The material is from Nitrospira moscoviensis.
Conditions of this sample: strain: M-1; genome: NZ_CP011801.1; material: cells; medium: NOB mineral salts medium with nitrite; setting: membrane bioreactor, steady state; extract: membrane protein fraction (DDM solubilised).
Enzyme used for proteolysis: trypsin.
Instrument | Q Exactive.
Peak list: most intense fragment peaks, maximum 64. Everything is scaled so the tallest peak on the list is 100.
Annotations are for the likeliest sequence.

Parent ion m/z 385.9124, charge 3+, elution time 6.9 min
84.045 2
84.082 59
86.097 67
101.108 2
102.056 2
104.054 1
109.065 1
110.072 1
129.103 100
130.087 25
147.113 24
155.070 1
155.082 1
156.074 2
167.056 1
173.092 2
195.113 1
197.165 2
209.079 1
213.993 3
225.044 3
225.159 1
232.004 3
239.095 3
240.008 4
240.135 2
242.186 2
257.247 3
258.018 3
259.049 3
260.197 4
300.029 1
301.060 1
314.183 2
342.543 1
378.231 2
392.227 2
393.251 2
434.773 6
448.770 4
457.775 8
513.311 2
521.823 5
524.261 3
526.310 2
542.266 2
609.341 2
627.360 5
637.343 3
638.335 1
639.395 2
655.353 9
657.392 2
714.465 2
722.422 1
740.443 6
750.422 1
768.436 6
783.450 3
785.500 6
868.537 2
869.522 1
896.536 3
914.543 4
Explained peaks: 147.113 y1+ +K | 260.197 y2+ +I | 714.465 y6+ | 785.500 y7+ +A | 393.251 y7++ | 914.543 y8+ +E | 457.775 y8++ | 521.823 y9++ +K | 242.186 b2+ +LK | 783.450 b7+ | 392.227 b7++ | 896.536 b8+ +L | 448.770 b8++ | 129.103 y1-H2O+ | 130.087 y1-NH3+ | 513.311 y9-NH3++ | 225.159 b2-NH3+ | 868.537 a8+ | 84.045 immonium E-H2O | 84.082 immonium K-NH3 | 86.097 immonium L/I | 101.108 immonium K | 102.056 immonium E
Potential peptides:
1. LKEAQRGLIK | confident, 99%
Modifications: none; Elemental formula: C51H94N16O14; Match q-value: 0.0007; Protein: Putative Outer membrane protein, OmpA/MotB family (NITMOv2_0198, A0A0K2G6R5); Protein positions: 269-278; Protein's organism: Nitrospira moscoviensis; Neutral mass: 1154.715 Da; Residues whose order the peaks leave open: Q5-G7